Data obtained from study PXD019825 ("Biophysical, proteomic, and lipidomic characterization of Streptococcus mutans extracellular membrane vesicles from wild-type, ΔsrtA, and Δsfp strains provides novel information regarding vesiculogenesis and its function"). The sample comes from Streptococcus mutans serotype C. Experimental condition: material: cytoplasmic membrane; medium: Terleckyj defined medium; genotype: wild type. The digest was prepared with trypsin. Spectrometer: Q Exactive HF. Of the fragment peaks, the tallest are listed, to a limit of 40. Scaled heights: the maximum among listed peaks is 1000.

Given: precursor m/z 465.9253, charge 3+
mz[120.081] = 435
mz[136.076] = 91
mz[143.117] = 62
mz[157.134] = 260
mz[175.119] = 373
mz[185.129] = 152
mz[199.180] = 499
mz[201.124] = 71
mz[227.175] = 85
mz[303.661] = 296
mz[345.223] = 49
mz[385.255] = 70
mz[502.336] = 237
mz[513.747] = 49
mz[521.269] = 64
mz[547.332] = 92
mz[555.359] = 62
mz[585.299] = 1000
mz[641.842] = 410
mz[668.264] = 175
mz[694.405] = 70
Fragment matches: 585.299 is y9²⁺ | 641.842 is y10²⁺ +L | 227.175 is b2 +LL | 199.180 is a2 | 136.076 is Y immonium
Candidates, best first:
- LLKWNDTSYKK | tentative
Precursor neutral mass: 1394.754 Da